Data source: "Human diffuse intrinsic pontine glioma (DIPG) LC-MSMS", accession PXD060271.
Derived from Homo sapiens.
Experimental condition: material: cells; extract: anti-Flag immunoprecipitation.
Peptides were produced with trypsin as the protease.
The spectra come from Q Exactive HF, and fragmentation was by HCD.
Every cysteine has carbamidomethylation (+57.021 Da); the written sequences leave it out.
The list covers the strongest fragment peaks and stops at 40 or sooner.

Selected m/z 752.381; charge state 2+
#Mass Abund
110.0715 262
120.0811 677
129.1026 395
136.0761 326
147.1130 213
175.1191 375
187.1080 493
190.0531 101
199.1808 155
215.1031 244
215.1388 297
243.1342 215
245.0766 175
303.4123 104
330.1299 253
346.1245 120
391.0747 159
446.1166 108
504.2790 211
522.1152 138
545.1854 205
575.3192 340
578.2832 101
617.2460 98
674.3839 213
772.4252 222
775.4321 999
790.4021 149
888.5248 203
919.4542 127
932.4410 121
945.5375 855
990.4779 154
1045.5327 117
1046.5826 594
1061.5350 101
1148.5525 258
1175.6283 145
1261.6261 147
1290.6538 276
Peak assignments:
* 120.08 = imm. F
* 175.12 = y1
* 215.14 = a2
* 110.07 = imm. H
* 1148.55 = y10
* 243.13 = b2
* 990.48 = y8
* 790.40 = y6
* 1261.63 = y11
* 919.45 = y7
* 1061.54 = y9
Rank 1: EIISAAEHFSMIR
Confidence: likely
Other candidates: EILSAAEHFSMIR (unlikely)
The sequence fits with Ile and with Leu.
Precursor neutral mass: 1502.747 Da